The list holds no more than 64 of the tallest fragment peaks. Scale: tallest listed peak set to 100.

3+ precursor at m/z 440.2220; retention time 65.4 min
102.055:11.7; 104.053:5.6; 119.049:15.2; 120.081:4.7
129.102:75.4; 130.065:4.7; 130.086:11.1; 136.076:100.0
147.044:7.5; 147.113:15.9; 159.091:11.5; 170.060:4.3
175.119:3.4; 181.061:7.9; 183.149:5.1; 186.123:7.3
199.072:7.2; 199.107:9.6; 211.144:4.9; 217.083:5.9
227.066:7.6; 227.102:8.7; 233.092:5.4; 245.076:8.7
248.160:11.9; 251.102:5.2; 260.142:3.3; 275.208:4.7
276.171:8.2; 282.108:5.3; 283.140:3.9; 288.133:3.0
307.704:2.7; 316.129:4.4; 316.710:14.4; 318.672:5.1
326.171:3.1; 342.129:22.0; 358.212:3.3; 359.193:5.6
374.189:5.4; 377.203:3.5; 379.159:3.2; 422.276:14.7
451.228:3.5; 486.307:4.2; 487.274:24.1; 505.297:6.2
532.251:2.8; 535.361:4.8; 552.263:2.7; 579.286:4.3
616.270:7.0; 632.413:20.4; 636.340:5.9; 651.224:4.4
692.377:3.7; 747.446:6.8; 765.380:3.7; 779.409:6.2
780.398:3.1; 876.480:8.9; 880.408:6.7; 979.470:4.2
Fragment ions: [(102.055, "a1+"), (120.081, "imm. F"), (129.102, "y1-H2O+"), (130.086, "y1-NH3+"), (147.113, "y1+"), (217.083, "a2+"), (227.066, "b2-H2O+"), (245.076, "b2+"), (275.208, "y2+"), (316.710, "y5++"), (326.171, "int. DPL"), (342.129, "int. PED"), (358.212, "int. PLF"), (422.276, "y3+"), (486.307, "int. PLFK"), (487.274, "y8++"), (535.361, "y4+"), (552.263, "int. PEDPL"), (632.413, "y5+"), (747.446, "y6+"), (876.480, "y7+")]
First choice: EDTPEDPLFKK - 0.99
Chemical formula: C59H91N13O21; Precursor mass error: -0.8 ppm; Explained intensity: 45%; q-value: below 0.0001; Taxon: Mus musculus; Precursor neutral mass: 1317.644 Da; Order not fixed by the main ion series: E1-D2
Probable second peptide in the scan: YDGKWEVDEMKETK [z=4] - y2+ 248.160, y3+ 377.203, y4+ 505.297, y5+ 636.340, y6+ 765.380, y7+ 880.408, y8+ 979.470

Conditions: The sample material stems from Mus musculus. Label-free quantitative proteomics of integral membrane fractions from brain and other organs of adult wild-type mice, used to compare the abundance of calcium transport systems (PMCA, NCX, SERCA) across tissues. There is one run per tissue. Sample details: genotype: wild type; material: kidney; extract: integral membrane fraction (carbonate-extracted); time: adult. Cleavage enzyme: trypsin.